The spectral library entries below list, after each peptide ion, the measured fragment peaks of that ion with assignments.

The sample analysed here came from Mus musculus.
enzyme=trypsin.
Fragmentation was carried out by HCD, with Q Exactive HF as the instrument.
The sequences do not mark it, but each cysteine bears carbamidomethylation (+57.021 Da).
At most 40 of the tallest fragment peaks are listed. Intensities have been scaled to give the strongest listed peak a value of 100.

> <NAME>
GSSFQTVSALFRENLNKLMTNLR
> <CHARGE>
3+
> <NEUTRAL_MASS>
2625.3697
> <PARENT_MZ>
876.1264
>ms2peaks
120.080 [82] <imm F>
129.102 [39]
136.075 [44]
147.112 [13]
157.097 [12]
169.133 [10]
173.128 [12] <int(TV-CO)>
175.118 [22] <y(1)>
185.091 [15]
196.071 [9]
197.128 [15]
201.122 [12] <int(TV)>
207.112 [21] <int(SF-CO)>
214.081 [31] <b(3)-H2O>
226.117 [12]
235.106 [9] <int(SF)>
276.133 [18] <int(FQ)>
296.195 [17]
333.154 [12]
340.161 [12]
351.165 [11]
361.149 [13] <b(4)-H2O>
453.244 [13]
583.322 [11]
634.331 [12] <y(5)>
744.406 [9]
747.417 [17] <y(6)>
824.949 [11] <y(13) 2+>
867.469 [11]
881.490 [16] <y(14) 2+>
882.475 [20]
917.009 [22] <y(15) 2+>
952.014 [13] <y(16)-NH3 2+>
960.525 [100] <y(16) 2+>
989.553 [9] <y(8)>
1010.058 [56] <y(17) 2+>
1052.072 [15] <y(18)-NH3 2+>
1060.582 [95] <y(18) 2+>
1116.102 [27] <y(19)-NH3 2+>
1124.611 [52] <y(19) 2+>
Probability correct: 0.99

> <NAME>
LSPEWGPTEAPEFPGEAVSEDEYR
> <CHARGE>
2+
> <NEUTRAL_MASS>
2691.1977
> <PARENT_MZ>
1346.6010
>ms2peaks
159.091 [8] <imm W>
175.118 [14] <y(1)>
199.107 [9] <int(PT)>
227.101 [31] <int(PE)>
244.127 [7]
314.133 [6] <int(SPE)>
328.148 [6] <int(PTE)>
338.181 [10] <y(2)>
399.187 [8] <int(PTEA)>
413.181 [16] <int(PEW)>
427.217 [6] <b(4)>
456.207 [6]
467.222 [18] <y(3)>
470.201 [13] <int(PEWG)>
582.250 [8] <y(4)>
613.297 [9] <b(5)>
670.317 [11] <b(6)>
779.332 [6]
797.341 [7]
798.326 [22] <y(6)>
868.380 [16]
897.388 [7] <y(7)>
968.428 [15] <y(8)>
1068.496 [9] <b(10)>
1154.488 [6] <y(10)>
1247.041 [16]
1251.542 [65] <y(11)>
1329.609 [6]
1398.609 [17] <y(12)>
1624.704 [77] <y(14)>
1625.708 [100] <y(14) 13C>
1695.747 [22] <y(15)>
1696.745 [35] <y(15) 13C>
1824.780 [6] <y(16)>
1825.786 [9] <y(16) 13C>
1983.847 [7]
2022.884 [10] <y(18)>
2023.893 [21] <y(18) 13C>
2079.903 [11] <y(19)>
2080.910 [24] <y(19) 13C>
Probability correct: 0.99

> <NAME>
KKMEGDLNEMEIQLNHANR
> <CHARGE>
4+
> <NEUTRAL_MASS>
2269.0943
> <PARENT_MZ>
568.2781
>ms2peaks
120.080 [16]
129.102 [46] <b(2) 2+>
130.086 [11] <b(3) 3+>
136.075 [9]
147.112 [25]
175.118 [18] <y(1)>
197.128 [9]
200.138 [8]
215.138 [100] <int(EI-CO)>
233.094 [7] <int(ME-CO)>
242.148 [7] <int(IQ)>
243.132 [57] <int(EI)>
261.089 [11] <int(ME)>
261.154 [11]
360.197 [10] <y(3)>
387.711 [7]
392.194 [8]
418.211 [11] <y(7)-NH3 2+>
426.724 [7] <y(7) 2+>
462.229 [8]
483.265 [16] <y(8) 2+>
497.256 [11] <y(4)>
538.783 [10] <y(9)-H2O 2+>
542.259 [7]
547.787 [14] <y(9) 2+>
577.255 [17]
611.299 [20] <y(5)>
613.306 [13] <y(10) 2+>
689.325 [13] <b(6)>
690.337 [19]
690.766 [7]
699.771 [8]
724.383 [21] <y(6)>
803.422 [7]
852.440 [20] <y(7)>
877.394 [17]
895.405 [9]
898.436 [12] <b(8)-H2O>
965.525 [8] <y(8)>
1006.437 [9]
Probability correct: 0.99

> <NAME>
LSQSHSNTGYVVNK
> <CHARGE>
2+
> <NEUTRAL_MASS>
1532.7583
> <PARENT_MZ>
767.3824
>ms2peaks
129.102 [83] <y(1)-H2O>
130.086 [21] <y(1)-NH3>
136.075 [45] <imm Y>
147.112 [52] <y(1)>
204.133 [13]
226.117 [35]
244.128 [28] <y(2)-NH3>
249.097 [12]
251.149 [13]
261.154 [100] <y(2)>
301.113 [22]
303.201 [16]
360.223 [49] <y(3)>
459.290 [22] <y(4)>
524.246 [18]
525.278 [13] <a(5)>
553.272 [16] <b(5)>
559.781 [13] <y(10) 2+>
603.299 [14] <y(11) 2+>
626.291 [18]
640.302 [14] <b(6)>
654.287 [25]
658.817 [12] <y(12)-NH3 2+>
702.356 [29]
702.423 [24]
703.407 [18]
710.843 [20] <y(13) 2+>
739.379 [15]
749.367 [18]
750.360 [19]
758.382 [22] <p-H2O 2+>
912.413 [28] <b(9)>
981.494 [28] <y(9)>
1011.483 [13]
1047.478 [15] <a(10)>
1075.476 [60] <b(10)>
1118.556 [21] <y(10)>
1174.544 [56] <b(11)>
1205.585 [17] <y(11)>
1273.619 [21] <b(12)>
Probability correct: 0.99